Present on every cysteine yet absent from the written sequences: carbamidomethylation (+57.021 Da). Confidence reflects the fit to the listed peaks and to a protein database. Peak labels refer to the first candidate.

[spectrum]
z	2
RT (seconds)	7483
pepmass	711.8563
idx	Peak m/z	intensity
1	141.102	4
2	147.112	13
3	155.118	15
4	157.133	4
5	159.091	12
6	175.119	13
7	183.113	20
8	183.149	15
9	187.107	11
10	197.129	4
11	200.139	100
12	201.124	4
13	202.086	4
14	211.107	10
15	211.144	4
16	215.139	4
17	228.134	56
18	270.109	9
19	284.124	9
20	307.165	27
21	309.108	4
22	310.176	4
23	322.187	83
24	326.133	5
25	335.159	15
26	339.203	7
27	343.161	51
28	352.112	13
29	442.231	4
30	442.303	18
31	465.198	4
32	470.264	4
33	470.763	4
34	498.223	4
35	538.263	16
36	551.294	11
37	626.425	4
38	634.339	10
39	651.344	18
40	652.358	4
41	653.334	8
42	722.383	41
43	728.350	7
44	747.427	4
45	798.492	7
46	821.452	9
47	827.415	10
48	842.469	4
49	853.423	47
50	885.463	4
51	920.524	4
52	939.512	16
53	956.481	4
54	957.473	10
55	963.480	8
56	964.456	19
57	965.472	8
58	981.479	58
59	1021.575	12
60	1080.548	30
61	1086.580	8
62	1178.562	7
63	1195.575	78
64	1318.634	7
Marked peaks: 175.12 (y1 +R), 322.19 (y2 +F), 538.26 (y4 +TD), 651.34 (y5 +L), 722.38 (y6 +A), 853.42 (y7 +M), 981.48 (y8 +Q), 1080.55 (y9 +V), 1195.58 (y10 +D), 228.13 (b2 +NI), 343.16 (b3 +D), 442.23 (b4 +V), 963.48 (y8-18), 964.46 (y8-17), 211.11 (b2-17), 326.13 (b3-17), 200.14 (a2), 197.13 (internal LT-18), 215.14 (internal LT)
Peptide: NIDVQMALTDFR (0.99)
PTMs: none
Chemical formula: C61H99N17O20S
Calculated monoisotopic mass: 1421.6973 Da
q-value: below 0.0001
Protein's organism: Bdellovibrio bacteriovorus
Neutral mass: 1421.698 Da
Residues whose order the peaks leave open: N1-I2, T9-D10

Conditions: Sample conditions: organism: Bdellovibrio bacteriovorus; material: cells; extract: whole cell extract; method: Q Exactive, HCD, 120 min gradient. Proteins were proteolysed with trypsin. Ion dissociation was performed by HCD.